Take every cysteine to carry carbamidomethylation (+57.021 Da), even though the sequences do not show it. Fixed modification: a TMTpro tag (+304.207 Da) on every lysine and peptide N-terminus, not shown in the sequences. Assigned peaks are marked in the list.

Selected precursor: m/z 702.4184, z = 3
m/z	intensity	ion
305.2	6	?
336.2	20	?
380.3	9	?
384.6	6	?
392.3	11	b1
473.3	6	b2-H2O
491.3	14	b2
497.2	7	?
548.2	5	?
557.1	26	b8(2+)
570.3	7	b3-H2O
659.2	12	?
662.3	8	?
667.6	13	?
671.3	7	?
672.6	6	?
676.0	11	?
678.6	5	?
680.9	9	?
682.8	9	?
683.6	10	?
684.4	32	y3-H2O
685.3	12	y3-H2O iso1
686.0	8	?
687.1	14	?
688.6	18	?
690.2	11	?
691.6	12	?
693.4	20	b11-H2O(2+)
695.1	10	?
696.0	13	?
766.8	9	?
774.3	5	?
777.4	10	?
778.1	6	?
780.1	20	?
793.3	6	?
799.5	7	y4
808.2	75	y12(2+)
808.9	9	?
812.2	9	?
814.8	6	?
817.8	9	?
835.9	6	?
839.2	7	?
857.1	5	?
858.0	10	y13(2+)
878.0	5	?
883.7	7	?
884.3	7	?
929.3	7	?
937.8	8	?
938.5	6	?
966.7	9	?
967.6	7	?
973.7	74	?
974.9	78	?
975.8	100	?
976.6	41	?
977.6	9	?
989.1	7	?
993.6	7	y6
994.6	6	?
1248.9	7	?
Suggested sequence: SVPVTPARPPPHNK
Chance of being right: 0.90
Could also be: n/a
Formula: C83[13C]14H159N23[15N]4O24 | Theoretical neutral mass: 2104.2402 Da | Error: -3.3 ppm | Share of listed intensity explained: 24% | From protein: Cell division cycle-associated protein 3 (CDCA3, Q99618) | Protein's organism: Homo sapiens | Residues whose order the peaks leave open: P3-R8, P11-K14

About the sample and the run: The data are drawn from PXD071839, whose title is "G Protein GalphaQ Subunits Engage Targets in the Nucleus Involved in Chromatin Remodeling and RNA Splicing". The sample was taken from Homo sapiens. Conditions of this sample: strain: HEK293A; material: cells; extract: streptavidin pulldown of biotinylated proteins; multiplexed conditions: Galphaq(Q209L)-TurboID, Galphaq(wild type)-TurboID, TurboID-CaaX control. Enzyme: trypsin. Fragmentation: CID; instrument: Orbitrap Fusion. Fragment masses are of low resolution, good to about 0.5 m/z.